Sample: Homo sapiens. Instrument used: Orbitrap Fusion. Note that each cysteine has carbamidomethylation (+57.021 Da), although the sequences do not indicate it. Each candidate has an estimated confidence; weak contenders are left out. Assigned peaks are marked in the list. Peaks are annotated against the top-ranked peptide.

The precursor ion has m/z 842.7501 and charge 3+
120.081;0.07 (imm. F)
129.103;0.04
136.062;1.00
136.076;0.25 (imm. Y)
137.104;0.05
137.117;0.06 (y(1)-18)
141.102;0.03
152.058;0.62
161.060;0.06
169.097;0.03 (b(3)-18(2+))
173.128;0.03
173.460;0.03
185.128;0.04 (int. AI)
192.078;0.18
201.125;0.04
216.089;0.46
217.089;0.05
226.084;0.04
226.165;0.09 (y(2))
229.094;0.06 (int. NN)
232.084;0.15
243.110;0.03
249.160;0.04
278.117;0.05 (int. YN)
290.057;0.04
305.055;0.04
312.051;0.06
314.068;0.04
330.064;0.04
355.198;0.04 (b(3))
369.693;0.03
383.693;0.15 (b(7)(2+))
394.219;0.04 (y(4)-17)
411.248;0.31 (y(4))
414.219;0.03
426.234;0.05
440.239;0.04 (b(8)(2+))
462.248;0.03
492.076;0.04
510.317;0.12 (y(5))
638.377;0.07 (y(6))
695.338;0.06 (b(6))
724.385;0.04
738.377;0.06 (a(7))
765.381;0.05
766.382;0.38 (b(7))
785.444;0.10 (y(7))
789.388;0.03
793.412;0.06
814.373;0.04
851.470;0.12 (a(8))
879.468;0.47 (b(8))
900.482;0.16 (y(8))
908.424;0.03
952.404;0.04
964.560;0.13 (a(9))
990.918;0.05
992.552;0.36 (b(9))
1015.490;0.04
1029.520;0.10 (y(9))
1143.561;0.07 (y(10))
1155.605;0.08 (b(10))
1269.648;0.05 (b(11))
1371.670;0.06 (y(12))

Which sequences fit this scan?
TSR[Label:13C(6)15N(4)]PENAIIYNNNEDFQVGQAK[Label:13C(6)15N(2)] [firm, 99%]